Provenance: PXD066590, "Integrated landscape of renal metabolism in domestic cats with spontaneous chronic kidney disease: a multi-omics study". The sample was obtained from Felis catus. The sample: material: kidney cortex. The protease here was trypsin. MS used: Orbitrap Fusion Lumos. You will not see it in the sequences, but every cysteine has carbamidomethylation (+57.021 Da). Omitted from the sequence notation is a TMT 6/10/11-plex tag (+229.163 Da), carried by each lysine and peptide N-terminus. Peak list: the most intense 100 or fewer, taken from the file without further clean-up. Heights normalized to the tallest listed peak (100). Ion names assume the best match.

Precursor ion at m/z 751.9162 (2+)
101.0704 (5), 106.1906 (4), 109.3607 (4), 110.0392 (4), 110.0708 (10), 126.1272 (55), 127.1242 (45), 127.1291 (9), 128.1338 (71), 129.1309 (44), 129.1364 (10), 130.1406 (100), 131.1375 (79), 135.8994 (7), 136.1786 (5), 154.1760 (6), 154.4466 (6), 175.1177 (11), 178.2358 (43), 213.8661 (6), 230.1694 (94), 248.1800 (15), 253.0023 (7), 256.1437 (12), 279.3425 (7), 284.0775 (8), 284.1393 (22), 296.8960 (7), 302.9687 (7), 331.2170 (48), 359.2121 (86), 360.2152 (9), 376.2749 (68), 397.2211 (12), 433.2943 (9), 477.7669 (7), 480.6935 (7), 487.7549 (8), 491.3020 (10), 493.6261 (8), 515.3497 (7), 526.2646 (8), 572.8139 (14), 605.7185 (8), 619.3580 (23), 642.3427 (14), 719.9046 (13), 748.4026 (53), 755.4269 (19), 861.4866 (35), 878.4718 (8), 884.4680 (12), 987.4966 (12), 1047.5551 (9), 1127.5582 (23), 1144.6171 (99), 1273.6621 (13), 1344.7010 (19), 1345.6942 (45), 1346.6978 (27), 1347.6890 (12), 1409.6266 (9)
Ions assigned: y1+ +K = 376.27; y2+ +D = 491.30; y3+ +Q = 619.36; y4+ +E = 748.40; y5+ +I = 861.49; y6+ +W = 1047.56; y7+ +P = 1144.62; y7++ = 572.81; b1+ +E = 359.21; b3+ +PW = 642.34; b4+ +I = 755.43; b5+ +E = 884.47; b7+ +QD = 1127.56; a1+ = 331.22; internal PW-CO = 256.14; internal PW = 284.14; internal PWI = 397.22; internal PWIE = 526.26; imm Q = 101.07; tag ion = 230.17; tag reporter = 126.13; tag reporter = 127.12; tag reporter = 127.13; tag reporter = 128.13; tag reporter = 129.13; tag reporter = 129.14; tag reporter = 130.14; tag reporter = 131.14; b1+ isotope = 360.22
ID: EPWIEQDK
ID confidence: 0.99
Chemical formula: C63[13C]8H109N13[15N]2O20
Calculated monoisotopic mass: 1501.8182 Da
Precursor mass error: -0.3 ppm
Explained intensity: 75%
Bonds covered: 7 of 7
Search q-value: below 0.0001
Species: Felis catus
Observed mass: 1501.818 Da